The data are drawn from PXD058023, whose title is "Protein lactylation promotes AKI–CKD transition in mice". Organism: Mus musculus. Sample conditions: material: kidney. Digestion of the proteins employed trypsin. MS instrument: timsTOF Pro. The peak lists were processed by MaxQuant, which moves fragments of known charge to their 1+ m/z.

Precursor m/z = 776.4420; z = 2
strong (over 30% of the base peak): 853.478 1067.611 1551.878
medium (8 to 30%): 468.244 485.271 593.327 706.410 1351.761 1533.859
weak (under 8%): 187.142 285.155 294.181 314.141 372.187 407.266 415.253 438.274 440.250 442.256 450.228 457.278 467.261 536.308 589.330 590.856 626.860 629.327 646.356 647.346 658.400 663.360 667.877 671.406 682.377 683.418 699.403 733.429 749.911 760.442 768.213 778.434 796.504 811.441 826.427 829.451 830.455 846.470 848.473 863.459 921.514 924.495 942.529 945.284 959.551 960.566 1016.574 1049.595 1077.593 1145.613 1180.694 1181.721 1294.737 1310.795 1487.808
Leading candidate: SLGNIK(+86.04)FIGELFK (probable, 85%)
Elemental formula: C74H118N16O20
Precursor mass error: -0.9 ppm
Observed mass: 1550.869 Da
Stretches of unproven order: S1-L2, F12-K13
Peak identities: internal LGN = 285.155; y2 = 294.181; b4 = 372.187; y3 = 407.266; a5 = 457.278; b5-H2O = 467.261; b5-NH3 = 468.244; b5 = 485.271; y4 = 536.308; internal NIK(+86.04)F = 589.330; y9^2 = 590.856; y5 = 593.327; y11-NH3^2 = 667.877; a6 = 671.406; b6-NH3 = 682.377; b6 = 699.403; y6 = 706.410; b7-NH3 = 829.451; b7 = 846.470; y7 = 853.478; b8-NH3 = 942.529; b8 = 959.551; b9 = 1016.574; y8-H2O = 1049.595; y8 = 1067.611; b10 = 1145.613; y9 = 1180.694; y10 = 1294.737; y11 = 1351.761; prec = 1551.878